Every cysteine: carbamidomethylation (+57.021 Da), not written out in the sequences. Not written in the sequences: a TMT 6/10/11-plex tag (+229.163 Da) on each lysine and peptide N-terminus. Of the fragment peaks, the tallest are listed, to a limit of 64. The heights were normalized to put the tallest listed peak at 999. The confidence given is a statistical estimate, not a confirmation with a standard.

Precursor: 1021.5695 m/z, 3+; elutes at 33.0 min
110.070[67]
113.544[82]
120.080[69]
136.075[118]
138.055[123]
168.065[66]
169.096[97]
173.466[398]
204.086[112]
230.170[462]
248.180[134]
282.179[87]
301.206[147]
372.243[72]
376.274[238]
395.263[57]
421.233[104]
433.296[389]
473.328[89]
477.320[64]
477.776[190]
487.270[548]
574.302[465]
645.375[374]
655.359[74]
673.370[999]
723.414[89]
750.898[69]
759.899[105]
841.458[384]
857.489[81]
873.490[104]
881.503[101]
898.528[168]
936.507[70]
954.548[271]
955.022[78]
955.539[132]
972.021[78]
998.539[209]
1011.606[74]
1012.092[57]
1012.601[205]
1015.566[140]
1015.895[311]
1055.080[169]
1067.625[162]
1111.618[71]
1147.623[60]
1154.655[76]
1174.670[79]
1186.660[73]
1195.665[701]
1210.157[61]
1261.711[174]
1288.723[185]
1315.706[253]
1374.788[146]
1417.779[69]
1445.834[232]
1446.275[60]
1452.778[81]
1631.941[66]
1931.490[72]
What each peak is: 376.274 = y1, 433.296 = y2, 645.375 = y4, 898.528 = y6, 1011.606 = y7, 1174.670 = y8, 1261.711 = y9, 1374.788 = y10, 1445.834 = y11, 723.414 = y11 2+, 1631.941 = y13, 873.490 = y14 2+, 955.022 = y15 2+, 998.539 = y16 2+, 1055.080 = y17 2+, 1111.618 = y18 2+, 1195.665 = y20 2+, 1288.723 = y22 2+, 301.206 = b1, 372.243 = b2, 487.270 = b3, 574.302 = b4, 673.370 = b5, 841.458 = b7, 954.548 = b8, 1067.625 = b9, 1154.655 = b10, 1315.706 = b23 2+, 881.503 = y6-NH3, 1186.660 = y20-H2O 2+, 655.359 = b5-H2O, 1015.566 = precursor-H2O 3+, 1015.895 = precursor-NH3 3+, 169.096 = internal PA, 282.179 = internal PAI, 395.263 = internal PAIL, 136.075 = immonium Y, 230.170 = intact tag
Ranking:
* AAN(+0.98)SVPAILSYNSVALSYLPRPDGK | 0.99
Chemical formula: C133[13C]8H226N32[15N]2O41; Theoretical neutral mass: 3061.6854 Da; Share of listed intensity explained: 76%; Bond coverage: 20 of 24; Organism: Chaetomium thermophilum

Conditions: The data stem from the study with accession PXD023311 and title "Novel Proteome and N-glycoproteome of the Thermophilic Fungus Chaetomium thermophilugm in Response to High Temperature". Derived from Thermochaetoides thermophila. The sample: strain: CGMCC 3.17990; material: mycelium; medium: CCM medium; time: 3 days growth; temperature: 30, 50 and 55 °C mixed in one TMT set; fraction: 5. The proteins had been digested by trypsin. Run on Q Exactive Plus, fragmented with HCD.